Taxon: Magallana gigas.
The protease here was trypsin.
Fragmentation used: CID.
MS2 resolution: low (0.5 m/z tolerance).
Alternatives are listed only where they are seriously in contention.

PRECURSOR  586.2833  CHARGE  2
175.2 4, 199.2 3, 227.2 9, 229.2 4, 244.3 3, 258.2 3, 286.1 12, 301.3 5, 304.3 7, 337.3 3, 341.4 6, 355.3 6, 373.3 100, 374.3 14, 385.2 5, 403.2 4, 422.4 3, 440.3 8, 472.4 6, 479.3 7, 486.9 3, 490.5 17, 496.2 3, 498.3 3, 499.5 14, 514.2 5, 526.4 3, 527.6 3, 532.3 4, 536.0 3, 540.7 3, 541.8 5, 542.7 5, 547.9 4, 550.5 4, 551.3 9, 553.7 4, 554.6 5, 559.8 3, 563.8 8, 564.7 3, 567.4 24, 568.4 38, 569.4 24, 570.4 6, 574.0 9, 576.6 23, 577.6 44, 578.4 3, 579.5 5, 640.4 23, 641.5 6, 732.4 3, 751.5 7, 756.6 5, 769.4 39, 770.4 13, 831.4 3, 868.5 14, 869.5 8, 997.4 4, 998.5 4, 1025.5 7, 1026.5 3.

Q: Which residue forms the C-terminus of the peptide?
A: K, lysine.

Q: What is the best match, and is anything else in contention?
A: SSEVEAEVGHK (prob. 0.99)

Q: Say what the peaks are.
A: 175.2 b2, 286.1 b3-H2O, 304.3 b3, 341.4 y3, 403.2 b4, 422.4 y4-H2O, 440.3 y4, 490.5 y9-H2O++, 499.5 y9++, 514.2 b5-H2O, 532.3 b5, 551.3 y5-H2O, 569.4 y5, 570.4 y5 iso1, 577.6 prec-H2O++, 640.4 y6, 641.5 y6 iso1, 732.4 b7, 769.4 y7, 770.4 y7 iso1, 831.4 b8, 868.5 y8, 869.5 y8 iso1, 1025.5 b10, 1026.5 b10 iso1